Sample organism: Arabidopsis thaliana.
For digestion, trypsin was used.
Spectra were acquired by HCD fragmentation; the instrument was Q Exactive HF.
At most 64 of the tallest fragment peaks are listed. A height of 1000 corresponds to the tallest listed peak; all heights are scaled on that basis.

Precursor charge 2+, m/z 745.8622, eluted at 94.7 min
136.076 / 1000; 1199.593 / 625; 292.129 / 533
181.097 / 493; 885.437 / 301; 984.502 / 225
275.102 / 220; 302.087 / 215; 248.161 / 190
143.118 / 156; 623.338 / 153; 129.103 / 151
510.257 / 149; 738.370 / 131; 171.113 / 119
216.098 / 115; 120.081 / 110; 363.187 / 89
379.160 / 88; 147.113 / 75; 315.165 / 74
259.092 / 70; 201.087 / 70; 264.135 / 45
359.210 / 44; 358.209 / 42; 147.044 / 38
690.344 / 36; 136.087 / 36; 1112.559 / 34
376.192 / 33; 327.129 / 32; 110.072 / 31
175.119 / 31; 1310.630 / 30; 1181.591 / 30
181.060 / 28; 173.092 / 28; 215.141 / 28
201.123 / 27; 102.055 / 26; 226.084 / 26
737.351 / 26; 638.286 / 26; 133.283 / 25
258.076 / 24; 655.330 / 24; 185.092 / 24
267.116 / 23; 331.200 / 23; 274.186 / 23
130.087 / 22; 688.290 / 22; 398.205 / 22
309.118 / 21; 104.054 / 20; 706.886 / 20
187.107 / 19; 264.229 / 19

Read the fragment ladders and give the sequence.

The precursor at m/z 745.8622 with charge 2+ has a neutral mass of 1489.710 Da.

y series (read from the C-terminus; start 19.018, water plus a proton):
y1 147.113: +128.095 = K
y2 248.161: +101.048 = T
y3 363.187: +115.026 = D
y4 510.257: +147.070 = F
y5 623.338: +113.081 = L/I
y6 738.370: +115.032 = D
y7 885.437: +147.067 = F
y8 984.502: +99.065 = V
y9 1112.559: +128.057 = Q
y10 1199.593: +87.034 = S
From the last y ion up to MH+: 291.12 = a gap that fits Q + Y (order open)

In the b series, reading runs from the N-terminus and begins at a proton (1.007):
b2 292.129: +291.122 = a gap that fits Q + Y (order open)
b3 379.160: +87.031 = S

Combined: [291.122 Da]SQVFDLFDTK. These steps give only the mass of each gap. Any L could be I.

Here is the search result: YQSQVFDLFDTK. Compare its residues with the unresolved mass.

The gap of 291.122 is YQ, calculated 291.122.
Peptide mass: 1489.709 Da (calculated).

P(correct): 0.99
Peak assignments:
120.08  F immonium
129.10  y1-18
130.09  y1-17
136.08  Y immonium
147.11  y1
216.10  int(QS)
248.16  y2
264.14  a2
275.10  b2-17
292.13  b2
315.17  int(SQV)
363.19  y3
379.16  b3
510.26  y4
623.34  y5
655.33  y11-18^2
737.35  p-17^2
738.37  y6
885.44  y7
984.50  y8
1112.56  y9
1181.59  y10-18
1199.59  y10
1310.63  y11-17